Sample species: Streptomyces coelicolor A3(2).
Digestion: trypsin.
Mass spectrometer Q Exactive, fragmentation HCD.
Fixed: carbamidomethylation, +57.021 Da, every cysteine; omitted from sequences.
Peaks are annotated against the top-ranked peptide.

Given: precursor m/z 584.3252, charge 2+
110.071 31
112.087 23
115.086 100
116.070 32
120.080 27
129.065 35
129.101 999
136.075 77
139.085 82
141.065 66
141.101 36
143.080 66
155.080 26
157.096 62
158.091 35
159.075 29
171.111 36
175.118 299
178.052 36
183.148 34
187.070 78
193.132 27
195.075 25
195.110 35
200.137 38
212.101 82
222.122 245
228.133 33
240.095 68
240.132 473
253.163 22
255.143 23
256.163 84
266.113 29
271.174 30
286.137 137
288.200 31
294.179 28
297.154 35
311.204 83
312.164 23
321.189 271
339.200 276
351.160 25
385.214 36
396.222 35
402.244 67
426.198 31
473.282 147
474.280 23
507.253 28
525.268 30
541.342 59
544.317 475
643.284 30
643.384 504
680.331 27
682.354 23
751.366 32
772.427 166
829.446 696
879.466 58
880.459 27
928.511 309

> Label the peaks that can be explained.
mz,ion
129.101,int VG-CO
829.446,y8
643.384,y6
544.317,y5
240.132,b2
928.511,y9
175.118,y1
339.200,b3
321.189,b3-H2O
222.122,b2-H2O
772.427,y7
473.282,y4
286.137,int VGE
115.086,int AA-CO
311.204,a3
187.070,int GE
402.244,y3
143.080,int AA
157.096,int VG
200.137,int NI-CO
385.214,y3-NH3
171.111,int VA
396.222,b4
158.091,y1-NH3
228.133,int NI
288.200,y2
271.174,y2-NH3
525.268,b5
159.075,int GE-CO
507.253,b5-H2O
880.459,b9
112.087,imm(R-NH3)

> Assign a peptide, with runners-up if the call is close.
[Gln->pyro-Glu]-QKVGEVAANIR
How sure: almost certain
Close rivals: none found

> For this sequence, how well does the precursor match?
The m/z calculates to 584.3277, so the error is -4.2 ppm.

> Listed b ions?
b2, b3, b4, b5 and b9.

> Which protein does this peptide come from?
Large ribosomal subunit protein uL6 (rplF, P46786), residues 140 to 150.

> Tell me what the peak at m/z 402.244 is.
Assignment for m/z 402.244: y3, i.e. the last 3 residues (NIR), charge 1+.